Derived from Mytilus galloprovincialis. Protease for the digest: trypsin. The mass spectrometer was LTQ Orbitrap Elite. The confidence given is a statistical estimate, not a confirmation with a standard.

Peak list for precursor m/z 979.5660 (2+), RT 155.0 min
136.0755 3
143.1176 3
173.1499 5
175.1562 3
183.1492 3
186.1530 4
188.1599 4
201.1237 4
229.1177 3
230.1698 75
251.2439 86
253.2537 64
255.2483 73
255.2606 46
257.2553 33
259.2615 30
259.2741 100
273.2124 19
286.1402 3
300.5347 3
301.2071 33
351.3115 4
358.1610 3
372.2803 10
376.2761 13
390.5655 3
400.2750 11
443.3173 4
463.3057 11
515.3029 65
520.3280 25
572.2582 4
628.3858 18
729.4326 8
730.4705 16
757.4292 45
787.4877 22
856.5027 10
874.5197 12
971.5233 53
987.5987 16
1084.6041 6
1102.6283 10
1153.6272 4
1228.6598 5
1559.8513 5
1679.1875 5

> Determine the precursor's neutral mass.
1957.117 Da, the result of (m/z minus 1.00728) times 2.

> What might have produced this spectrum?
[+229.1629]-AVDLEVDLSGPLGSK[+229.1629] (0.99)

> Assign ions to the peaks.
  230.1698 whole tag
  515.3029 b3
  971.5233 b7
  757.4292 b5
  301.2071 b1
  520.3280 y3
  787.4877 y6
  273.2124 a1
  628.3858 b4
  987.5987 y8
  730.4705 y5
  376.2761 y1
  874.5197 y7
  400.2750 b2
  463.3057 y2
  372.2803 a2
  1102.6283 y9
  856.5027 b6
  729.4326 a5
  1084.6041 b8
  1228.6598 b10
  1153.6272 b9-18
  201.1237 internal-LS
  358.1610 internal-DLE
  229.1177 internal-DL

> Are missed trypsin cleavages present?
There are none.

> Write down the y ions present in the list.
y1, y2, y3, y5, y6, y7, y8 and y9.

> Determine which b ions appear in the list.
b1, b2, b3, b4, b5, b6, b7, b8 and b10.

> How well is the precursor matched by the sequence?
The error is +1.9 ppm, given a calculated m/z of 979.5642.